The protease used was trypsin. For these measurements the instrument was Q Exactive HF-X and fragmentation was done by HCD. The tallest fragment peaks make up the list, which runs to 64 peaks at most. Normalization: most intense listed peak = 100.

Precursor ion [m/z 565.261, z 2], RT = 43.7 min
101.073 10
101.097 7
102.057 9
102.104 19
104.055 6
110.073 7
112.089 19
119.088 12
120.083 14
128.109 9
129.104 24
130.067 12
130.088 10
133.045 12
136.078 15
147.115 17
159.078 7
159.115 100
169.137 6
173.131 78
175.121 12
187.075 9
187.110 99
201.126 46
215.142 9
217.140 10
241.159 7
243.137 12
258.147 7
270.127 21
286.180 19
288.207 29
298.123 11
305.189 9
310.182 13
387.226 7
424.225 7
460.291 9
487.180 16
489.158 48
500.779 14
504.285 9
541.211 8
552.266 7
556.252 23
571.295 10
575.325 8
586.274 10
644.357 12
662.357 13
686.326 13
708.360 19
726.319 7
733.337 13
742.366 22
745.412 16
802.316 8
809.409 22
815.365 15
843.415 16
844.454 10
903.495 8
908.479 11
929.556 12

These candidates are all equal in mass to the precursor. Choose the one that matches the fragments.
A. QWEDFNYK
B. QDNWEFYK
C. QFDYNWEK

Best fit: A

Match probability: 0.99
Peaks accounted for:
101.073 → a1
102.057 → imm E
120.083 → imm F
129.104 → y1-H2O
130.088 → y1-NH3
136.078 → imm Y
147.115 → y1
298.123 → b2-NH3
310.182 → y2
424.225 → y3
541.211 → b4-H2O
556.252 → prec-H2O(2+)
571.295 → y4
686.326 → y5
815.365 → y6